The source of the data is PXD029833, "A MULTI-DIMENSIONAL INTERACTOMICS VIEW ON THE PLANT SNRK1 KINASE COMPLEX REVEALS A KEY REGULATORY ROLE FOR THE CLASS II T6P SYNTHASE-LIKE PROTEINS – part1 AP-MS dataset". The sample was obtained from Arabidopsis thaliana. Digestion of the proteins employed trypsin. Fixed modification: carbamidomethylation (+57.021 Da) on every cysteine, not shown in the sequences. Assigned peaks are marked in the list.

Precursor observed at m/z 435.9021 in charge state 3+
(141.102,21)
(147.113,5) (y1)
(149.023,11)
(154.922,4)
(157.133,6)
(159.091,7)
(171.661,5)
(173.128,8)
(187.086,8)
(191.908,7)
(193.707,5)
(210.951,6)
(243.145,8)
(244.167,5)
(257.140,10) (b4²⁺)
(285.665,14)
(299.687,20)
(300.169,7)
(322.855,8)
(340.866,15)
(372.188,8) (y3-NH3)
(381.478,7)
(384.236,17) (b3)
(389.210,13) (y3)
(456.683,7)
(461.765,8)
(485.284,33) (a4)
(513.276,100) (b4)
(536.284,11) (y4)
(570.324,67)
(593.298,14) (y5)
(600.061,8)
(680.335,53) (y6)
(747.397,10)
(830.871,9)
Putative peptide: LRNEISGFNQK
Probability correct: 0.99
Formula: C56H92N18O18 | Calculated monoisotopic mass: 1304.6837 Da | Bonds covered: 7 of 10 | Order taken from the database: L1-N3, N9-Q10